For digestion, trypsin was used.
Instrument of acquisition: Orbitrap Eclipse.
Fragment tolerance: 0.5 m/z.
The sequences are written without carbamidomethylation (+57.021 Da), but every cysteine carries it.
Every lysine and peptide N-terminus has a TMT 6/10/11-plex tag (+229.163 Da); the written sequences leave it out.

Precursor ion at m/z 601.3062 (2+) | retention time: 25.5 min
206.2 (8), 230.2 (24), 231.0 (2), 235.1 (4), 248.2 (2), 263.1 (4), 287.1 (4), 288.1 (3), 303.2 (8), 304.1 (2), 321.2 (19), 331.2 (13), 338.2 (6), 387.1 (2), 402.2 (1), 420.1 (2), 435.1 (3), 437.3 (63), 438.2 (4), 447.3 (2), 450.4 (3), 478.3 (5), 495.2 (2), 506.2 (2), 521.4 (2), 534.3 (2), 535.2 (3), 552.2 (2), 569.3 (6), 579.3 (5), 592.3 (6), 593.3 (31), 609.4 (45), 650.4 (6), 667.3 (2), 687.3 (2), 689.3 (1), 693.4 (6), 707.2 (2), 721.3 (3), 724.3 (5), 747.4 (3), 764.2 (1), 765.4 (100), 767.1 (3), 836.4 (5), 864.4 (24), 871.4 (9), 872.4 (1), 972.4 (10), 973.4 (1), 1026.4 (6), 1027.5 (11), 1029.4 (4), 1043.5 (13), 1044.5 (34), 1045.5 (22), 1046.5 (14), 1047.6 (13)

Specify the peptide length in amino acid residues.
The peptide has 8 residues.

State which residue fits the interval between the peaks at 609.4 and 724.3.
The gap is 114.9, which matches aspartate (D), residue mass 115.0.

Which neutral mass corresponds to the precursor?
Evaluating 2 × (m/z − 1.00728) gives 1200.598 Da.

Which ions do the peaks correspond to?
338.2 is y_2; 437.3 is y_3; 609.4 is y_5; 724.3 is y_6; 871.4 is y_7; 331.2 is b_1; 478.3 is b_2; 593.3 is b_3; 650.4 is b_4; 765.4 is b_5; 864.4 is b_6; 1027.5 is b_7; 321.2 is y_2-NH3; 420.1 is y_3-NH3; 535.2 is y_4-NH3; 747.4 is b_5-H2O; 303.2 is a_1; 450.4 is a_2; 836.4 is a_6; 438.2 is y_3 iso1; 872.4 is y_7 iso1

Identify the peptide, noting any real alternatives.
TFDGDVYR [99%]